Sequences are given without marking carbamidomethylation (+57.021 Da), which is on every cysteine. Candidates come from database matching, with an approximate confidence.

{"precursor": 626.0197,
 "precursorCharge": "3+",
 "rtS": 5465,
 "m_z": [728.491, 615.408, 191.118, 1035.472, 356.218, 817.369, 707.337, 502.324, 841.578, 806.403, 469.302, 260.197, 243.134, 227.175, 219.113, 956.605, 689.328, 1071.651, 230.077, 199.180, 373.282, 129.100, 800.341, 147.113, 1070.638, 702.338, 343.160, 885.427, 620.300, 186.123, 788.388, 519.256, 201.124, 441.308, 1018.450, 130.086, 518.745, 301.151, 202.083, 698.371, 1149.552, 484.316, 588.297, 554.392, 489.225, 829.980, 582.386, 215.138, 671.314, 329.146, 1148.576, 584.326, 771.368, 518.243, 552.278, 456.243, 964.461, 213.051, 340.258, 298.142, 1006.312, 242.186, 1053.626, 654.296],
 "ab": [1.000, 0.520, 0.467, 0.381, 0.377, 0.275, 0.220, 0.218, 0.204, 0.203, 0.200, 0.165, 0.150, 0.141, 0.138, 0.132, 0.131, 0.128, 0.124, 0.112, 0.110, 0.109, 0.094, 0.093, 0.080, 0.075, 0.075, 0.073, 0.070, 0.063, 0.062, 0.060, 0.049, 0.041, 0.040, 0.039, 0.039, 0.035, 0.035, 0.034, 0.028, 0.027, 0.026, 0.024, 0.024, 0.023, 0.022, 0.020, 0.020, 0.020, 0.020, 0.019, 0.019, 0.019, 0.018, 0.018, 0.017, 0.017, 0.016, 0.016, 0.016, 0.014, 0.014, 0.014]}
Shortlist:
  AFGKDTSVNDIILEILK [99%]
Mods: none
Molecular formula: C85H142N20O27
Calculated mass: 1875.0353 Da
Intensity explained: 82%
Backbone bonds with an ion: 13 of 16
Protein match: Ribosome maturation protein SDO1 (SMACR_01910, A0A8S8ZYL1)
Location: 74-90
Peak identities:
130.086  y1-NH3
147.113  y1
186.123  int(GK)
191.118  a2
199.180  int(II-CO)
202.083  int(ND-CO)
215.138  int(LE-CO)
219.113  b2
227.175  int(II)
230.077  int(ND)
242.186  y2-H2O
243.134  int(LE)
260.197  y2
301.151  int(GKD)
329.146  int(VND)
340.258  int(IIL)
343.160  int(NDI)
356.218  int(ILE)
373.282  y3
456.243  int(NDII)
469.302  int(IILE)
484.316  y4-H2O
502.324  y4
518.243  b10++
519.256  b5
615.408  y5
620.300  b6
689.328  b7-H2O
707.337  b7
728.491  y6
788.388  b8-H2O
806.403  b8
841.578  y7
956.605  y8
1018.450  b10-NH3
1035.472  b10
1053.626  y9-NH3
1070.638  y9

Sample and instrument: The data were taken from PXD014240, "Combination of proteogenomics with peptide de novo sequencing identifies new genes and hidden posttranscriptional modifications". The sample comes from Sordaria macrospora. The digesting enzyme was trypsin.